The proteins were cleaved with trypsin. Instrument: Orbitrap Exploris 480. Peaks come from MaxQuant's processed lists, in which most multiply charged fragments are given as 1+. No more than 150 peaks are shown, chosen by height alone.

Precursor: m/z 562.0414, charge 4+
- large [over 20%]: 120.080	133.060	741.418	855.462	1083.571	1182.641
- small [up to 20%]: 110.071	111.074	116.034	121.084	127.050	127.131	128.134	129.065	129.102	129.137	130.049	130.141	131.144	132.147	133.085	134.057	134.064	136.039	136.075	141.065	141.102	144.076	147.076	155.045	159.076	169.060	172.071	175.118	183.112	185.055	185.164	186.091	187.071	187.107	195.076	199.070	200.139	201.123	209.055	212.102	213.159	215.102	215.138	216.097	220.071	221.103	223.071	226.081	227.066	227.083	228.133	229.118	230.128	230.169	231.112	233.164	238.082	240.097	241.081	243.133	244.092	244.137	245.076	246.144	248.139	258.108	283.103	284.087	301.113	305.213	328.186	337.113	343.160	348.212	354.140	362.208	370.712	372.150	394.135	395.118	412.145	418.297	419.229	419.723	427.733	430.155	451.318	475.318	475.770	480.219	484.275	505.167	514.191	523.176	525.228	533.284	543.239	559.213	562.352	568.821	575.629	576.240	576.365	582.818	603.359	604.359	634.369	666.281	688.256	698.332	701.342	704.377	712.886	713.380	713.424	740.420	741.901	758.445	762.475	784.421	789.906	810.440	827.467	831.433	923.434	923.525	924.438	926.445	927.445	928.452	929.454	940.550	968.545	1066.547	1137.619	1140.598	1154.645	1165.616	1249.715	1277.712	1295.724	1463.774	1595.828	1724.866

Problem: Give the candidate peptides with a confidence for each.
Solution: {"(+304.21)-LGEHNIDVLEGNEQFIN": 0.99}

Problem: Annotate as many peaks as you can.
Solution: 246.144 = y2, 418.297 = b1, 475.318 = b2, 604.359 = b3, 741.418 = b4, 855.462 = b5, 968.545 = b6, 1083.571 = b7, 1182.641 = b8, 1295.724 = b9, 712.886 = b10^2, 1595.828 = b12, 1724.866 = b13, 116.034 = y1-NH3, 228.133 = y2-H2O, 229.118 = y2-NH3, 362.208 = b4-H2O^2, 419.229 = b5-H2O^2, 419.723 = b5-NH3^2, 475.770 = b6-H2O^2, 1066.547 = b7-NH3, 533.284 = b7-H2O^2, 1165.616 = b8-NH3, 582.818 = b8-H2O^2, 1277.712 = b9-H2O, 704.377 = b10-NH3^2, 1463.774 = b11-H2O, 789.906 = b12-NH3^2, 576.365 = a3, 713.424 = a4, 827.467 = a5, 940.550 = a6, 1154.645 = a8, 144.076 = internal-GN-CO, 159.076 = internal-GE-CO, 169.060 = internal-GE-H2O, 172.071 = internal-GN, 185.164 = internal-VL-CO, 187.071 = internal-GE, 187.107 = internal-DV-CO, 213.159 = internal-VL, 215.102 = internal-DV, 215.138 = internal-LE-CO, 216.097 = internal-NE-CO, 226.081 = internal-NE-H2O, 240.097 = internal-EQ-H2O, 243.133 = internal-LE, 244.092 = internal-NE, 258.108 = internal-EQ, 283.103 = internal-EGN-H2O, 301.113 = internal-EGN, 328.186 = internal-IDV, 343.160 = internal-NID, 354.140 = internal-NEQ-H2O, 372.150 = internal-NEQ, 430.155 = internal-EGNE, 480.219 = internal-HNID, 110.071 = imm H, 120.080 = imm F, 305.213 = whole tag, 127.131 = reporter ion, 128.134 = reporter ion, 129.137 = reporter ion, 130.141 = reporter ion, 131.144 = reporter ion, 132.147 = reporter ion, 111.074 = imm H 13C, 121.084 = imm F 13C, 227.083 = internal-NE-H2O 13C, 244.137 = internal-LE 13C

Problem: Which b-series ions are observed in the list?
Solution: b1, b2, b3, b4, b5, b6, b7, b8, b9, b10, b12 and b13.